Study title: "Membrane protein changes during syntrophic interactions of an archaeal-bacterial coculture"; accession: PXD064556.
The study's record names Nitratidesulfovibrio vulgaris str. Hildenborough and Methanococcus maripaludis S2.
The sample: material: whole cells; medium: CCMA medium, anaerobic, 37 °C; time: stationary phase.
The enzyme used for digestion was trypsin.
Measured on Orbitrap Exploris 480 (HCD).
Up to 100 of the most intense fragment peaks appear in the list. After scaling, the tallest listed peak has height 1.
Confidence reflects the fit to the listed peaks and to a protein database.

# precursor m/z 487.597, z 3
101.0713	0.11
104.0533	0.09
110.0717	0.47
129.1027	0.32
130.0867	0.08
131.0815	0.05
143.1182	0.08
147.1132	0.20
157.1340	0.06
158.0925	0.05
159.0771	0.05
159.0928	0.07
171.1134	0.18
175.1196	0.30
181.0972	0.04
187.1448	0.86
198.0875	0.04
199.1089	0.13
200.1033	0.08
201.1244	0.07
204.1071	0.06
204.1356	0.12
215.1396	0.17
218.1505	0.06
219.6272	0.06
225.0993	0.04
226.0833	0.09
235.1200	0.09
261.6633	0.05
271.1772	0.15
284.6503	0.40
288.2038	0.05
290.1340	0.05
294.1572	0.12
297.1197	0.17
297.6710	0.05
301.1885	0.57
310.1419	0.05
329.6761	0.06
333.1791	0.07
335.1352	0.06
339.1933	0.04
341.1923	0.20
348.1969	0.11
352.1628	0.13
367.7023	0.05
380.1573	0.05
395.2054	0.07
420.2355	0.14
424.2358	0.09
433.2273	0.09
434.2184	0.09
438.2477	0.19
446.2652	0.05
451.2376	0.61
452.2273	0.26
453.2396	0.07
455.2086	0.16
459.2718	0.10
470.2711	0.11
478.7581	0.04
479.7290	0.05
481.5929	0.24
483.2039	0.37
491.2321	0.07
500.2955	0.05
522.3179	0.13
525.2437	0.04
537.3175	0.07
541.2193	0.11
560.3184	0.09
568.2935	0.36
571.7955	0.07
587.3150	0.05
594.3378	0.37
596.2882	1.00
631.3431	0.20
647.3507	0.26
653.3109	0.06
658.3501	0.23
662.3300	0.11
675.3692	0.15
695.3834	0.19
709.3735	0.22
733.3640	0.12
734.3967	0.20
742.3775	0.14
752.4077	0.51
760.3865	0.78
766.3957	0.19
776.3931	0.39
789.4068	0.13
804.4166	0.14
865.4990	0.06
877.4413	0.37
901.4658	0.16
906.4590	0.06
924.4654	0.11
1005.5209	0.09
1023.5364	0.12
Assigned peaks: 596.2882 [b5], 301.1885 [y3], 752.4077 [y8], 110.0717 [imm(H)], 483.2039 [b4], 594.3378 [y6], 568.2935 [a5], 129.1027 [y1-H2O], 481.5929 [p-H2O^3], 709.3735 [b6], 147.1132 [y1], 734.3967 [y8-H2O], 438.2477 [y4], 695.3834 [y7], 766.3957 [b7], 455.2086 [a4], 420.2355 [y4-H2O], 352.1628 [b3], 204.1356 [y2], 1023.5364 [b10], 294.1572 [int. GVH], 348.1969 [y7^2], 924.4654 [b9], 1005.5209 [b10-H2O], 104.0533 [imm(M)], 130.0867 [y1-NH3], 537.3175 [y5], 395.2054 [int. TGVH], 571.7955 [b11-H2O^2], 906.4590 [b9-H2O], 219.6272 [y4^2], 865.4990 [y9], 367.7023 [y8-H2O^2], 297.6710 [y6^2], 339.1933 [y7-H2O^2]
Best match: AE(+14.02)HMILGTGVHPGK
Match confidence: highly likely
Mods: methylation on E2; Calculated monoisotopic mass: 1459.7606 Da; Matched intensity: 43%; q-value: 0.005; From protein: Phosphoenolpyruvate synthase (ppsA, Q6LY97); Protein positions: 492-505; Species: Methanococcus maripaludis; Neutral mass: 1459.769 Da; Order not fixed by the main ion series: A1-H3